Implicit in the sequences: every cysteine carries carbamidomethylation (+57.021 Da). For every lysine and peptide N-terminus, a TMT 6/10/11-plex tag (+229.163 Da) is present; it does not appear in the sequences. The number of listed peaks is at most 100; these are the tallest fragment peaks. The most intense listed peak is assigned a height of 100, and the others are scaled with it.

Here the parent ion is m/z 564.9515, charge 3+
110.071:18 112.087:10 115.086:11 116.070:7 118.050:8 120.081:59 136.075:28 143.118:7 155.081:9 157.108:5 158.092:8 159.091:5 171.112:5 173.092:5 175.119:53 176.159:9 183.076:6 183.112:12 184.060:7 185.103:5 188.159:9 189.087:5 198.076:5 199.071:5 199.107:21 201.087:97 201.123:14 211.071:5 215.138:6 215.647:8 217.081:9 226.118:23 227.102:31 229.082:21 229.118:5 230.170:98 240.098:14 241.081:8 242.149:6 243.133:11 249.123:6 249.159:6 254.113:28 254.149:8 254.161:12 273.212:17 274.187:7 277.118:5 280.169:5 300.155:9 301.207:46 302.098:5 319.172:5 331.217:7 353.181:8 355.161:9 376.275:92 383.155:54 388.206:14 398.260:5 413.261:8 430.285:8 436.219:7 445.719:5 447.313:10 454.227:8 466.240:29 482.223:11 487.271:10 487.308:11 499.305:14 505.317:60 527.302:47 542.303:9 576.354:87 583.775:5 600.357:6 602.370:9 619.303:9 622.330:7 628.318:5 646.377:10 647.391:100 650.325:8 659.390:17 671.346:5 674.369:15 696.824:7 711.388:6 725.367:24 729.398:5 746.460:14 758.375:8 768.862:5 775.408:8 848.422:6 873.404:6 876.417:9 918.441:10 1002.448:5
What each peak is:
- 112.087: Imm-R-NH3
- 120.081: Imm-F
- 157.108: y1-H2O
- 158.092: y1-NH3
- 175.119: y1
- 215.647: y3²⁺
- 230.170: whole tag
- 273.212: a1
- 280.169: y4²⁺
- 301.207: b1
- 331.217: y2
- 388.206: y6²⁺
- 398.260: b2
- 413.261: y3-NH3
- 430.285: y3
- 445.719: y7²⁺
- 499.305: a3
- 527.302: b3
- 542.303: y4-NH3
- 583.775: y9²⁺
- 646.377: a4
- 671.346: y5-NH3
- 674.369: b4
- 696.824: y11²⁺
- 758.375: y6-NH3
- 775.408: y6
- 873.404: y7-NH3
- 918.441: b6
- 1002.448: y8-NH3
Top hit: APEFEDSEEVRR
Reliability: 0.99
Other candidates: none found
Modified residues: only the fixed ones
Elemental formula: C69[13C]4H114N19[15N]O26
Calculated monoisotopic mass: 1691.8318 Da
Precursor mass error: +0.5 ppm
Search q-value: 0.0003
Protein match: Twinkle mtDNA helicase (TWNK, Q96RR1)
Taxon: Homo sapiens
Precursor neutral mass: 1691.833 Da
Order not fixed by the main ion series: S7-E8

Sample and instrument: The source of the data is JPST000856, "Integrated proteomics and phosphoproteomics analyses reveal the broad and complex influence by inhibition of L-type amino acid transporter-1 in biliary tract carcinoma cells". Biological source: Homo sapiens. Recorded for this sample: strain: KKU-100; material: biliary tract cancer cells; extract: whole proteome. Digest: trypsin. Data acquired on Q Exactive.